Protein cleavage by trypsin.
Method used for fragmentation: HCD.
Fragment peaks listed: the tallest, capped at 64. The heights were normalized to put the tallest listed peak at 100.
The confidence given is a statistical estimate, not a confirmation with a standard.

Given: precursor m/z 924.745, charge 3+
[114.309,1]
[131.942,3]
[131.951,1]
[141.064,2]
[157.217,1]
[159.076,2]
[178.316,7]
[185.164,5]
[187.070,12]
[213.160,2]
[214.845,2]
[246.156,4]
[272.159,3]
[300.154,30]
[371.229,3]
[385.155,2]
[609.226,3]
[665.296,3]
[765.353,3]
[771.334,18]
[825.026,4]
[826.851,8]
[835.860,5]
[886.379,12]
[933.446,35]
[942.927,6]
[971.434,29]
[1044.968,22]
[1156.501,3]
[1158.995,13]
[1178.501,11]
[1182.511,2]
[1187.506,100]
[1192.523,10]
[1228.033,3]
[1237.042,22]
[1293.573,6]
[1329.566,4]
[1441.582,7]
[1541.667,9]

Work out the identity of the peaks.
y2 +AR = 246.16 | y7 = 765.35 | y9 +PA = 933.45 | y12 +GSD = 1192.52 | y13(2+) +H = 665.30 | y15 +PD = 1541.67 | y15(2+) = 771.33 | y16(2+) +E = 835.86 | y17(2+) +T = 886.38 | y18(2+) +L = 942.93 | y19(2+) +G = 971.43 | y20(2+) +F = 1044.97 | y21(2+) +C[+125.0477] = 1159.00 | y22(2+) +G = 1187.51 | y23(2+) +V = 1237.04 | y23(3+) = 825.03 | y24(2+) +L = 1293.57 | b2 +GE = 187.07 | b3 +L = 300.15 | y16-H2O(2+) = 826.85 | y22-H2O(2+) = 1178.50 | y23-H2O(2+) = 1228.03 | a2 = 159.08 | a3 = 272.16 | internal-LV-CO = 185.16 | internal-LV = 213.16 | internal-VGC[+125.0477] = 385.16 | internal-PDHGSD = 609.23

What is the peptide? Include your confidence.
* GELVGC[+125.0477]FGLTEPDHGSDPAGMTTEAR [0.99]